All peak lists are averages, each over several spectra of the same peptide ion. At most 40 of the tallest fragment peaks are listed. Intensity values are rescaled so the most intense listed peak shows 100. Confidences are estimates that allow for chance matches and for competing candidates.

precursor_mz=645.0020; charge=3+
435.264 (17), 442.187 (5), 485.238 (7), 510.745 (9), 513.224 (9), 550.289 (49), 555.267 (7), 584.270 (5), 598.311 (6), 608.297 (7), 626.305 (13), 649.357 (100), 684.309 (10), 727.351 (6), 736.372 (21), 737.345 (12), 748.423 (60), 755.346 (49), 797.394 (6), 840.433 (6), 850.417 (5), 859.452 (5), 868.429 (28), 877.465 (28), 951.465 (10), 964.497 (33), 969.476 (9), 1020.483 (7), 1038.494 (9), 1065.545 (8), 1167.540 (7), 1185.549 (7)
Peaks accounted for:
ion	m/z
y3 +FLR	435.264
y4 +D	550.289
y5 +V	649.357
y6 +V	748.423
y7 +E	877.465
y8 +S	964.497
y9 +T	1065.545
b5	513.224
b6 +L	626.305
b7 +E	755.346
b8 +L	868.429
b9 +T	969.476
b11 +SE	1185.549
y7-18	859.452
b6-18	608.297
b8-18	850.417
b9-18	951.465
b10-18	1038.494
b11-18	1167.540
a6	598.311
a7	727.351
a8	840.433
internal-PDQT	442.187
internal-PDQTL	555.267
internal-PDQTLE	684.309
Candidate: APDQTLELTSEVVDFLR 0.99
Mods: none | Elemental formula: C85H137N21O30 | Calculated mass: 1931.9840 Da | Share of listed intensity explained: 88% | Backbone bonds with an ion: 10 of 16 | Order taken from the database: A1-T5, F15-R17

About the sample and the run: This sample is of Zea mays origin. Fragmentation = CID.